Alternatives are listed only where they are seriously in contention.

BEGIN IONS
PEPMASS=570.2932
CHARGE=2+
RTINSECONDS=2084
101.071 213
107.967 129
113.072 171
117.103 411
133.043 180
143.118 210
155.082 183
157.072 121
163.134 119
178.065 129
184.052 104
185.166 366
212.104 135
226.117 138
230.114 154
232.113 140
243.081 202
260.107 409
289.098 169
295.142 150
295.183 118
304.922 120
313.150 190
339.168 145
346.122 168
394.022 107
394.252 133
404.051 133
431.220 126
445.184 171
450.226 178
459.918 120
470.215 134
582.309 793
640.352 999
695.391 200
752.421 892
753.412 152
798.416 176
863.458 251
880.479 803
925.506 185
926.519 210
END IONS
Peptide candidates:
  VC(+57.02)QGIGMVNR(+6.02) | very high, 99%
Molecular formula: C39[13C]6H80N16O14S2 | Mass error: +3.1 ppm | Backbone bonds with an ion: 6 of 9 | Precursor neutral mass: 1138.572 Da | Stretches of unproven order: V1-C2, G6-M7, N9-R10
Annotated peaks: 295.183 y2 | 394.252 y3 | 582.309 y5 | 695.391 y6 | 752.421 y7 | 880.479 y8 | 260.107 b2 | 445.184 b4 | 863.458 y8-NH3 | 232.113 a2 | 346.122 int C(+57.02)QG | 101.071 immonium Q | 133.043 immonium C(cam)

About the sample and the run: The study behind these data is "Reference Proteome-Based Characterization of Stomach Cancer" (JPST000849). Species: Homo sapiens. Recorded for this sample: strain: SNU-5; material: cells; health: stomach cancer; fraction: fraction 7. Proteolysis: trypsin. Instrument: Q Exactive (fragmentation by HCD).